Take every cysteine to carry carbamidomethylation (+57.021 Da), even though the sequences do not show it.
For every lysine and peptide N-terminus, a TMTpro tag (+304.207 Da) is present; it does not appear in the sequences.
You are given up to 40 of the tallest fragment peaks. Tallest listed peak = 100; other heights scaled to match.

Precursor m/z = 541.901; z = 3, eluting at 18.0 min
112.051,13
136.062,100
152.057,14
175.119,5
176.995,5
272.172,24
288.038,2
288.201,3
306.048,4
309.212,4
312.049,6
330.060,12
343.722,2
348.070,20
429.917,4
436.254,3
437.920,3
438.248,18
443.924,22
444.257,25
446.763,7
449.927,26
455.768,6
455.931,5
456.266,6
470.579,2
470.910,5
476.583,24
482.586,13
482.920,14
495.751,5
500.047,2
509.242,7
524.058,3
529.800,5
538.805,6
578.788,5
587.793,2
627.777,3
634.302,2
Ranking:
#1 RRS(+79.97)HS(+79.97)PS(+79.97)PR - very high, 98%
Modified residues: phosphorylation on S3, phosphorylation on S5 and phosphorylation on S7
Formula: C51[13C]7H102N21[15N]2O25P3
Intensity explained: 16%
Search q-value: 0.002
Measured neutral mass: 1622.681 Da
Residues the ladder does not order: R1-R2, S3-S7
Peak labels:
y1	175.119
y2	272.172
b2++	309.212
b3-H3PO4++	343.722
y4-H3PO4	438.248
b5-H3PO4++	495.751
precursor-H3PO4+++	509.242
b7-H3PO4++	627.777

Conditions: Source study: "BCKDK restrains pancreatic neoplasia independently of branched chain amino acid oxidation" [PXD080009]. Species: Mus musculus. Recorded for this sample: material: pancreas tissue; extract: phosphopeptide enrichment (Fe-NTA). Proteins were subjected to digestion with trypsin. Measured on Orbitrap Fusion Lumos (HCD).